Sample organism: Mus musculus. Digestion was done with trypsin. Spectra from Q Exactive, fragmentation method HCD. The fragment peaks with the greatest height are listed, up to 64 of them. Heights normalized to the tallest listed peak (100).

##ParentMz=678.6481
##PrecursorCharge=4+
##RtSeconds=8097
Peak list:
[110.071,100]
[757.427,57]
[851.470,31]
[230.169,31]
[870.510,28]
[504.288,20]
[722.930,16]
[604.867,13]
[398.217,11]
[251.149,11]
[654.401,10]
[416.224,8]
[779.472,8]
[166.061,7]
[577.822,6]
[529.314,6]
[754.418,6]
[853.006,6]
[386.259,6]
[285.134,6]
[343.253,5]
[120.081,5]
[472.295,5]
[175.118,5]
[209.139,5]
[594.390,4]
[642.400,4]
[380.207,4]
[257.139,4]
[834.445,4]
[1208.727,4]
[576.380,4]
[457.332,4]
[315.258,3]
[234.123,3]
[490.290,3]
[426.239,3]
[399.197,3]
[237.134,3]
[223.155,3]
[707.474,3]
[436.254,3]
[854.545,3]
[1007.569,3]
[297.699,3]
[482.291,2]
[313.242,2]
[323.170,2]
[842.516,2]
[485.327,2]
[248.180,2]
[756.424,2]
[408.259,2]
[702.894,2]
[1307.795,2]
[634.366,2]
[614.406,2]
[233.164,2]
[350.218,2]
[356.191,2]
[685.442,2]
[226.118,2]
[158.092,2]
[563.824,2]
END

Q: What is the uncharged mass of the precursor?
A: Take the m/z, subtract 1.00728, multiply what remains by 4, and you get 2710.563 Da.

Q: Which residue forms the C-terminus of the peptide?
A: Arginine, written R.

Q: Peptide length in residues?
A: Its length is 20 residues.

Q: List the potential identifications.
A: [TMT6plex]-IEGLDIHFIHVK[TMT6plex]PPQLPSGR, probability 99%

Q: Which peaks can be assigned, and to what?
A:
110.071 H immonium
120.081 F immonium
158.092 y1-NH3
175.118 y1
209.139 HV-CO internal
223.155 IH-CO internal
226.118 PQ internal
230.169 cleaved tag
237.134 HV internal
251.149 IH internal
257.139 HF-CO internal
285.134 HF internal
315.258 a1
323.170 PPQ internal
343.253 b1
350.218 IHV internal
398.217 y4-H2O
399.197 y4-NH3
416.224 y4
426.239 y8 2+
436.254 PPQL internal
457.332 VK[TMT6plex] internal
472.295 b2
482.291 y11 3+
504.288 b7 2+
529.314 b3
577.822 b8 2+
594.390 HVK[TMT6plex] internal
604.867 y9 2+
614.406 a4
634.366 b9 2+
642.400 b4
654.401 y10 2+
702.894 b10 2+
707.474 IHVK[TMT6plex] internal
722.930 y11 2+
754.418 y7
757.427 b5
779.472 y12 2+
834.445 y8-NH3
842.516 a6
851.470 y8
853.006 y13 2+
870.510 b6
1007.569 b7
1208.727 y9
1307.795 y10

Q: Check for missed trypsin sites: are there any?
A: None.

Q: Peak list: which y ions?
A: y1, y4, y7, y8, y9, y10, y11, y12 and y13.

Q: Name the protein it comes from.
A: Epoxide hydrolase 1 (Ephx1, Q9D379), residues 120 to 139.

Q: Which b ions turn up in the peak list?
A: b1, b2, b3, b4, b5, b6, b7, b8, b9 and b10.